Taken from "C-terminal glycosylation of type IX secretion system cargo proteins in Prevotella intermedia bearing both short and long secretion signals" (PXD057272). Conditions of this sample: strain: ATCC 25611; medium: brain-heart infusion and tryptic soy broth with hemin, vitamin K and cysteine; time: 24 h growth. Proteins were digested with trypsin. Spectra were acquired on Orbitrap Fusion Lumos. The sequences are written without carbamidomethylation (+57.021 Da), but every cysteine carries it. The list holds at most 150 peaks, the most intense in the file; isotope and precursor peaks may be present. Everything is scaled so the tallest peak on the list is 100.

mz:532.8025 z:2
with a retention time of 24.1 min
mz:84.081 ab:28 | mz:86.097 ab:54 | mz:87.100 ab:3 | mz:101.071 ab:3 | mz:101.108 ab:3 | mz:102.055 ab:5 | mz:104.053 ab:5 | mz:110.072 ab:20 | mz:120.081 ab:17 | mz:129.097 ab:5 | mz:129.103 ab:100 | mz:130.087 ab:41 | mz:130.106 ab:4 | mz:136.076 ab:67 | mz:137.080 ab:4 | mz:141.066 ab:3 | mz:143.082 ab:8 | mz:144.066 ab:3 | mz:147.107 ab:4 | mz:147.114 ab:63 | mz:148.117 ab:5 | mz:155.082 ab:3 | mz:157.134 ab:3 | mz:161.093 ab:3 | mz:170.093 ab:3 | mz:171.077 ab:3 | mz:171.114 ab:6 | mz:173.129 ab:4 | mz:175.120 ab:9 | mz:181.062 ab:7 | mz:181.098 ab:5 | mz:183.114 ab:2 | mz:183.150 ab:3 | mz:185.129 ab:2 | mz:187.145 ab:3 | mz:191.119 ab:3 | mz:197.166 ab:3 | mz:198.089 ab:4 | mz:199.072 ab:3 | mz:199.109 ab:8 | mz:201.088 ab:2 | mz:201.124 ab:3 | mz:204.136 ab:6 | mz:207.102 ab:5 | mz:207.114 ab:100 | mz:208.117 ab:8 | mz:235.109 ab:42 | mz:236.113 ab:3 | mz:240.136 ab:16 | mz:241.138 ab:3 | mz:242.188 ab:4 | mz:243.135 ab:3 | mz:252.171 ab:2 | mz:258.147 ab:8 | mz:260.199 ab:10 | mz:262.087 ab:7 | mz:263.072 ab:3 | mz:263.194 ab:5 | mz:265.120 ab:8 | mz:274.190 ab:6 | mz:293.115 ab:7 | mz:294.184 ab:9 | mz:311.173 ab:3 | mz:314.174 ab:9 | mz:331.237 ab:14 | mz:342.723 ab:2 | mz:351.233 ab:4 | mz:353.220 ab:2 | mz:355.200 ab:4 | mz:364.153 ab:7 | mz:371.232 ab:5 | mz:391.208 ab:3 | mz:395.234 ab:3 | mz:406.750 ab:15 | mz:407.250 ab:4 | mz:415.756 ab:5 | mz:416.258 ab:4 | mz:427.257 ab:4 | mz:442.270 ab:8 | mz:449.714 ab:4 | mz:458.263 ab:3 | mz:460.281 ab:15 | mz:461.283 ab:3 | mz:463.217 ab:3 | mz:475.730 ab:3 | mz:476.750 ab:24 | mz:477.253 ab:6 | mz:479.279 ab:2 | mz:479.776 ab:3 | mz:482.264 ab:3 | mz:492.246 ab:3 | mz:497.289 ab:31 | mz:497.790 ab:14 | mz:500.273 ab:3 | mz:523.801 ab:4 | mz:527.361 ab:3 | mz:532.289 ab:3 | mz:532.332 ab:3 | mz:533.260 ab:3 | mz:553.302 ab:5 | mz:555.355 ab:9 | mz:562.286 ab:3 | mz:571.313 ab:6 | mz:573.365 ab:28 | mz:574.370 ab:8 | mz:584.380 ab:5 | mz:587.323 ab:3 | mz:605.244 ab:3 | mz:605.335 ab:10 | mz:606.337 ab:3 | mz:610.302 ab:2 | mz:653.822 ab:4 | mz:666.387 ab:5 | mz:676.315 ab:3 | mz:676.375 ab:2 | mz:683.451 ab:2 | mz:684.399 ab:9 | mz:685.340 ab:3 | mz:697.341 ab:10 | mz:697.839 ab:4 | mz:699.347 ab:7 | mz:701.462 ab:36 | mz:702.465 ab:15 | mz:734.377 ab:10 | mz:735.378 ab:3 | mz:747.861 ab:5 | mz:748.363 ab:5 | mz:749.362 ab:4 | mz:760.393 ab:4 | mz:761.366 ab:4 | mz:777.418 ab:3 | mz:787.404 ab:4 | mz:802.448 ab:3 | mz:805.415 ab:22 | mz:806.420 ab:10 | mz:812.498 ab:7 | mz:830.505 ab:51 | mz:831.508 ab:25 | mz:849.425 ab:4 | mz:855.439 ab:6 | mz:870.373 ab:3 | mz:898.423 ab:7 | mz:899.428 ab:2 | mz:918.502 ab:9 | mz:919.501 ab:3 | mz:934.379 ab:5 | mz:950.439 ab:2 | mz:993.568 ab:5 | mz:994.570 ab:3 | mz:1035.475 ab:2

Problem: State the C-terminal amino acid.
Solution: Residue: lysine (K).

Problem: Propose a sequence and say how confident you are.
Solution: AYEKIEAIK (firm, 99%)

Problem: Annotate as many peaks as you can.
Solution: 129.103 y1-H2O, 207.114 a2, 136.076 Y immonium, 147.114 y1, 86.097 L/I immonium, 830.505 y7, 235.109 b2, 130.087 y1-NH3, 701.462 y6, 497.289 y8++, 573.365 y5, 84.081 K-NH3 immonium, 831.508 y7 iso1, 805.415 b7, 240.136 EK-H2O internal, 702.465 y6 iso1, 460.281 y4, 406.750 y7-H2O++, 331.237 y3, 497.790 y8++ iso1, 734.377 b6, 806.420 b7 iso1, 605.335 b5, 260.199 y2, 555.355 y5-H2O, 918.502 b8, 314.174 IEA internal, 574.370 y5 iso1, 208.117 a2 iso1, 442.270 y4-H2O, 265.120 YE-CO internal, 258.147 EK internal, 812.498 y7-H2O, 293.115 YE internal, 364.153 b3, 415.756 y7++, 371.232 EKI internal, 148.117 y1 iso1, 993.568 y8, 102.055 E immonium, 407.250 y7-H2O++ iso1, 427.257 IEAI internal, 351.233 y6++, 787.404 b7-H2O, 416.258 y7++ iso1, 523.801 prec-H2O++, 242.188 y2-H2O, 130.106 y1-H2O iso1, 137.080 Y immonium iso1, 87.100 L/I immonium iso1, 994.570 y8 iso1, 157.134 AI-CO internal, 587.323 b5-H2O, 492.246 b4, 606.337 b5 iso1, 777.418 a7, 461.283 y4 iso1, 735.378 b6 iso1, 241.138 EK-H2O internal iso1, 243.135 IE internal, 236.113 b2 iso1, 919.501 b8 iso1, 101.108 K immonium, 500.273 EKIE internal, 353.220 EKI-H2O internal, 342.723 y6-NH3++, 185.129 AI internal, 683.451 y6-H2O, 201.088 EA internal
Likely co-fragmented peptide: LPGVHVGSDGK (2+, m/z 533.29): 204.136 y2, 463.217 y5, 562.286 y6, 699.347 y7, 855.439 y9